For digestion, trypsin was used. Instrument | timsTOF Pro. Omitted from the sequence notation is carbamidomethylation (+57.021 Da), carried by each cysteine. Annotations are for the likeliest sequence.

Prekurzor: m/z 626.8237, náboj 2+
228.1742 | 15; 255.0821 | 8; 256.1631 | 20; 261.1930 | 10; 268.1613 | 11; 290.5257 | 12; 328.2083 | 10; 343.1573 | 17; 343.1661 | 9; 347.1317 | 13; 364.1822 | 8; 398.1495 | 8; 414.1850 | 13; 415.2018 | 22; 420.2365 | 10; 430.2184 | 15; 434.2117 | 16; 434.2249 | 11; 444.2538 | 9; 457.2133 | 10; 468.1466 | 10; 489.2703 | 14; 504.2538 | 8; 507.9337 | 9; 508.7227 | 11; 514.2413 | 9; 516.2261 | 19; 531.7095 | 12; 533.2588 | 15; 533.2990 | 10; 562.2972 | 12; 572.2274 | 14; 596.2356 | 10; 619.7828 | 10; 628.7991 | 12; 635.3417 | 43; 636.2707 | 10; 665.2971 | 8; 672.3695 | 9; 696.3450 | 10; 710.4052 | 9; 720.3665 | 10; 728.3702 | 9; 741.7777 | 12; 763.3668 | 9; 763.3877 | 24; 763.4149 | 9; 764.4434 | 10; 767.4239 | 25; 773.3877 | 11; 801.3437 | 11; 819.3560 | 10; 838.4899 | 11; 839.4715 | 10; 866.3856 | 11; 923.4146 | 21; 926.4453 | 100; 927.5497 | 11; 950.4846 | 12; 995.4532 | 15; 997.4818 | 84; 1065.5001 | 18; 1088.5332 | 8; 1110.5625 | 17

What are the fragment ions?
y4	434.2249
y5 +V	533.2990
y7 +ET	763.3877
y8 +Y	926.4453
y9 +A	997.4818
y10 +I	1110.5625
b3 +AAI	256.1631
b7	720.3665
b11-H2O	1088.5332
a3	228.1742

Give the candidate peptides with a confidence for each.
AAIAYETVTDAK
Posterior probability: 99%
Other candidates: none found

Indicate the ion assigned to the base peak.
m/z 926.4453 is assigned as y8, that is, the last 8 residues (YETVTDAK), charge 1+.

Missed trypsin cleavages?
Count: 0.

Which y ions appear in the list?
y4, y5, y7, y8, y9 and y10.

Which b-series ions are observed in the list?
b3 and b7.